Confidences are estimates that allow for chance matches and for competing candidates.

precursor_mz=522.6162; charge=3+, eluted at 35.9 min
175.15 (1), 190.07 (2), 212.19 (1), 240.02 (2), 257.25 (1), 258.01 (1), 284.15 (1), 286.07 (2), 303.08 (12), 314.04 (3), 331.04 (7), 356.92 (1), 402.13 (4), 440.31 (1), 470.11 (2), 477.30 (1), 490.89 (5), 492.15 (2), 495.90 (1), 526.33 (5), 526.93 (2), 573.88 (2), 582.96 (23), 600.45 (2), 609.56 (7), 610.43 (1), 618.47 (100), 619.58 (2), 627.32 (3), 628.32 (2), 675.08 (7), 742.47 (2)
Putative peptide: [Carbamidomethyl]-C[Carbamidomethyl]LALATHDNPLKR
Est. probability: 90%
Theoretical neutral mass: 1564.8144 Da | Error: +7.9 ppm | Bonds covered: 6 of 12 | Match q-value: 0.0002 | Taxon: Mus musculus | Measured neutral mass: 1564.827 Da | Residues the ladder does not order: T6-D8, N9-R13
Annotation: 190.07 (a1), 303.08 (y2 or a2), 331.04 (b2), 402.13 (b3), 490.89 (y8^2), 526.33 (y9^2), 582.96 (y10^2), 618.47 (y11^2), 627.32 (y5), 628.32 (y5 M+1), 675.08 (y12^2)

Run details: Biological source: Mus musculus. Experimental condition: material: heart ventricle lysate. Proteolysis was carried out with trypsin. How were the spectra acquired? On LTQ Orbitrap Discovery, using CID. Fragment m/z values are accurate only to about 0.5.